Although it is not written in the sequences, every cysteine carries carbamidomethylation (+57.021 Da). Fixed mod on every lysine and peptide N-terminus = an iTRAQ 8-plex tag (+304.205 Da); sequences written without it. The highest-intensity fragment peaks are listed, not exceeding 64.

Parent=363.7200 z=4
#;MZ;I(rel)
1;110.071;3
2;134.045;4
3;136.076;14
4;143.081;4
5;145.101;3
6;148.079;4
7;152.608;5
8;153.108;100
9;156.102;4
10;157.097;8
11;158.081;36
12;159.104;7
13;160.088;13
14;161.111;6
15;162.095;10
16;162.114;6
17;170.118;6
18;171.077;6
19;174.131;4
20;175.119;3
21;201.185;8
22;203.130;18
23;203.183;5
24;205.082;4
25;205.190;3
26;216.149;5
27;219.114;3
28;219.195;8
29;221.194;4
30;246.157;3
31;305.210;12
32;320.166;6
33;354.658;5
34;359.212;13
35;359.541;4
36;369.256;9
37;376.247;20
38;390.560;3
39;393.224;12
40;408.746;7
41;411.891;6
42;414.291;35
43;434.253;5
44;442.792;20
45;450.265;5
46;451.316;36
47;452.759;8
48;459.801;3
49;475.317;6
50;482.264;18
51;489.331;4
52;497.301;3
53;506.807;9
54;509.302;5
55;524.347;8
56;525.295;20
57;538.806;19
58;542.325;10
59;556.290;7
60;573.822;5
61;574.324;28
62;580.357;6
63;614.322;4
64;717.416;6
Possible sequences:
- ALM(+15.99)VHEK, 99%
Mods: oxidation on M3
Chemical formula: C50[13C]14H110N16[15N]2O17S
Explained intensity: 24%
Peptide ends: one end was not made by the enzyme
Assignments: 110.071 -> imm. H; 305.210 -> tag ion; 359.212 -> y3²⁺; 359.541 -> y6³⁺; 376.247 -> b1; 408.746 -> y4²⁺; 450.265 -> y5-CH4SO²⁺; 451.316 -> y1; 482.264 -> y5²⁺; 489.331 -> b2; 506.807 -> y6-CH4SO²⁺; 538.806 -> y6²⁺; 580.357 -> y2; 717.416 -> y3

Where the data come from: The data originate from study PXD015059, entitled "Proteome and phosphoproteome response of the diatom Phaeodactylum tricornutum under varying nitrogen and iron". Origin (species): Phaeodactylum tricornutum. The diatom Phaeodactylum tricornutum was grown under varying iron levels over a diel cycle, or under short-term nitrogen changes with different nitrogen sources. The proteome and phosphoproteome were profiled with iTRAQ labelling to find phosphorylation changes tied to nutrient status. Conditions of this sample: material: cells. Digestion of the proteins employed trypsin. Source instrument: LTQ Orbitrap Velos.